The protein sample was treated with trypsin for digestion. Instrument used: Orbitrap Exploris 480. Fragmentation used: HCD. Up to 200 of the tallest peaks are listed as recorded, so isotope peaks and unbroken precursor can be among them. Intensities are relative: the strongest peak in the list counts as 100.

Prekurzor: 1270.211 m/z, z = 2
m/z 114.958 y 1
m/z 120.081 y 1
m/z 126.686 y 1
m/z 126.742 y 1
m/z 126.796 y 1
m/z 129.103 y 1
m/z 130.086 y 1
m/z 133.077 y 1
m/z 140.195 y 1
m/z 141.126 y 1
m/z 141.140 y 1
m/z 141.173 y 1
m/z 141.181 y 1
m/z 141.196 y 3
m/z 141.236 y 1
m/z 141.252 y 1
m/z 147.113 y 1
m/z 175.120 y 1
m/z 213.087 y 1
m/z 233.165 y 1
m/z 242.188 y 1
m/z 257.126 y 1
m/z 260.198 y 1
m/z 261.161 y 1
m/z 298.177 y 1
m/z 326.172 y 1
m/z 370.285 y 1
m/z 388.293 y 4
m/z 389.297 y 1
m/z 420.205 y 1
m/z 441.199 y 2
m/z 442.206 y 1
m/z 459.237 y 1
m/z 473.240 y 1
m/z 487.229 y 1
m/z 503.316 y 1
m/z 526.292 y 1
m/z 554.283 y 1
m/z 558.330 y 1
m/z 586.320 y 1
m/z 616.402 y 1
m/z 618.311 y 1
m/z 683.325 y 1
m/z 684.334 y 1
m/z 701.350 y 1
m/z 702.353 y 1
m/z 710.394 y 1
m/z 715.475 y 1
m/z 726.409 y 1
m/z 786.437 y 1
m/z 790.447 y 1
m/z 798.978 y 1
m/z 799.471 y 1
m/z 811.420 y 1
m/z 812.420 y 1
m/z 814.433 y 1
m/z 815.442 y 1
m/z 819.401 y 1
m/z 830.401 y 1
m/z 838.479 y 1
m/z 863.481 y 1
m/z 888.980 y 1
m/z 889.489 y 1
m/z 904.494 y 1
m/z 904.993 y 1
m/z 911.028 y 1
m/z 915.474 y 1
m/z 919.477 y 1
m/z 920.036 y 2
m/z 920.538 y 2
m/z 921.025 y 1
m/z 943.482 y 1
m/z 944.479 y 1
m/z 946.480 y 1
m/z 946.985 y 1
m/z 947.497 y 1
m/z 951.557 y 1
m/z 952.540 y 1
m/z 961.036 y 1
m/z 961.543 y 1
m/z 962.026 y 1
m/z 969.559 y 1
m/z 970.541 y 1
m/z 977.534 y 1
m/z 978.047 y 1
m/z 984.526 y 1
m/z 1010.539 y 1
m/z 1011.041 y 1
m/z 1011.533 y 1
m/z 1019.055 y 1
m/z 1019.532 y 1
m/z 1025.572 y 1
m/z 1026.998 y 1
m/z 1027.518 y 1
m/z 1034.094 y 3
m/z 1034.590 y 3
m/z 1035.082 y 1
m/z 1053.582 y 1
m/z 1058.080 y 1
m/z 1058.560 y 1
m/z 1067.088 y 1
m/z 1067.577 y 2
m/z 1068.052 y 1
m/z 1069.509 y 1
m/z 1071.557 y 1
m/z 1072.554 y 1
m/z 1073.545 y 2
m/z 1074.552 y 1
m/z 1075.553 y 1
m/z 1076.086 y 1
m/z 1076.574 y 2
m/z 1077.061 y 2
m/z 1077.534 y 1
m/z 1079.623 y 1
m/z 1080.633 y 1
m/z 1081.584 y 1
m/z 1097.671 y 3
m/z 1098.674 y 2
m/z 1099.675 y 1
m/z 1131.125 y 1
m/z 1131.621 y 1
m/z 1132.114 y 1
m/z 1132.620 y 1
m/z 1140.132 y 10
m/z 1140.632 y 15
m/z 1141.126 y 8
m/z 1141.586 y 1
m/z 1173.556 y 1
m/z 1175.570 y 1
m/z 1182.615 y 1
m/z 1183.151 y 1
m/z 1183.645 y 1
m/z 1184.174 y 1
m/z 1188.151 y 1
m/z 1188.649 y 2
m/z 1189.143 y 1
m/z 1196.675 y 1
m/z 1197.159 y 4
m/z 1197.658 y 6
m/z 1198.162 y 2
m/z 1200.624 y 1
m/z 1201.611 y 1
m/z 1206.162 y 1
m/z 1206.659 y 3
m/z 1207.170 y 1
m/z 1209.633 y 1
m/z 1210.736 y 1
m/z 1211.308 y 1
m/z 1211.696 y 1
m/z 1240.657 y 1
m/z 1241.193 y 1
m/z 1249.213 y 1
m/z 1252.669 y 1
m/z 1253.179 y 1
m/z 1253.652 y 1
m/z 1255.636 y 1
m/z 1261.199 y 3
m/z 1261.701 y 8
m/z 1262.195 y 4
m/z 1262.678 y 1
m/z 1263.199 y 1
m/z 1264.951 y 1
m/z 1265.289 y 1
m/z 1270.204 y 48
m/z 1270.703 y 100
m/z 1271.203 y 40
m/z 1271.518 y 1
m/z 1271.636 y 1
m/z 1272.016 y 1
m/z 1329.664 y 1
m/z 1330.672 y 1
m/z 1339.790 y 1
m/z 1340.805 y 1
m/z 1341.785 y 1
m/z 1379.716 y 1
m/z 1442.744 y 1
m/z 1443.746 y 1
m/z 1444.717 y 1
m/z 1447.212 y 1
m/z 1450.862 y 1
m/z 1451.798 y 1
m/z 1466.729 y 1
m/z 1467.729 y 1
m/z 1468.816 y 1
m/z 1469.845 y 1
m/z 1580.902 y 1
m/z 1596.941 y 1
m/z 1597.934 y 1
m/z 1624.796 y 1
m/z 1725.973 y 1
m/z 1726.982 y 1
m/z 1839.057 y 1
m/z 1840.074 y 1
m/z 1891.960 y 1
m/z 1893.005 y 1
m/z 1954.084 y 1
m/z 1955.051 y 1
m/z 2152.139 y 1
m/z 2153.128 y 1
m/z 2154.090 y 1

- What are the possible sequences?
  {"FLPDIDLEKEEIPREVLDKIK": "99%"}

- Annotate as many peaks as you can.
  y1 = 147.11; y2 = 260.20; y3 = 388.29; y4 = 503.32; y5 = 616.40; y6 = 715.48; y9 = 1097.67; y10 = 1210.74; y11 = 1339.79; y12 = 1468.82; y13 = 1596.94; y13^2 = 798.98; y14 = 1725.97; y14^2 = 863.48; y15 = 1839.06; y15^2 = 920.04; y16 = 1954.08; y16^2 = 977.53; y17^2 = 1034.09; y19^2 = 1140.13; y20^2 = 1196.68; b2 = 261.16; b4 = 473.24; b5 = 586.32; b6 = 701.35; b7 = 814.43; b8 = 943.48; b9 = 1071.56; b10 = 1200.62; b11 = 1329.66; b12 = 1442.74; b17^2 = 1019.06; b18 = 2152.14; b18^2 = 1076.57; b19^2 = 1140.63; b20^2 = 1197.16; y1-H2O = 129.10; y1-NH3 = 130.09; y2-H2O = 242.19; y3-H2O = 370.29; y9-NH3 = 1080.63; y12-NH3 = 1451.80; y12-NH3^2 = 726.41; y13-NH3^2 = 790.45; y15-H2O^2 = 911.03; y17-NH3^2 = 1025.57; y19-H2O^2 = 1131.13; b9-H2O = 1053.58; b10-H2O = 1182.62; b17-NH3^2 = 1010.54; b18-H2O^2 = 1067.58; b18-NH3^2 = 1068.05; b19-H2O^2 = 1131.62; b20-H2O^2 = 1188.15; b20-NH3^2 = 1188.65; a2 = 233.17; a5 = 558.33; a7 = 786.44; prec-H2O^2 = 1261.20; prec-NH3^2 = 1261.70; prec^2 = 1270.20; internal PD = 213.09; internal LPD = 326.17; internal PDID = 441.20; internal PDIDL = 554.28; internal PDIDLE = 683.33; F immonium = 120.08; y3 isotope = 389.30; internal PDID isotope = 442.21; internal PDIDLE isotope = 684.33; b6 isotope = 702.35; b7 isotope = 815.44; y15^2 isotope = 920.54; b8 isotope = 944.48; b17-NH3^2 isotope = 1011.04; y17^2 isotope = 1034.59; b9 isotope = 1072.55; y9 isotope = 1098.67; y9 2nd isotope = 1099.68; b19-H2O^2 isotope = 1132.11; b19-H2O^2 2nd isotope = 1132.62; b19^2 isotope = 1141.13; b20-NH3^2 isotope = 1189.14; b20^2 isotope = 1197.66; b20^2 2nd isotope = 1198.16; prec-NH3^2 isotope = 1262.20; prec^2 isotope = 1270.70; prec^2 2nd isotope = 1271.20; b11 isotope = 1330.67; y11 isotope = 1340.81; b12 isotope = 1443.75; y13 isotope = 1597.93; y14 isotope = 1726.98; y15 isotope = 1840.07; b18 isotope = 2153.13

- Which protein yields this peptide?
  CDC48 cell division cycle protein family member (MMP0176, Q6M0U2, Methanococcus maripaludis), residues 456 to 476.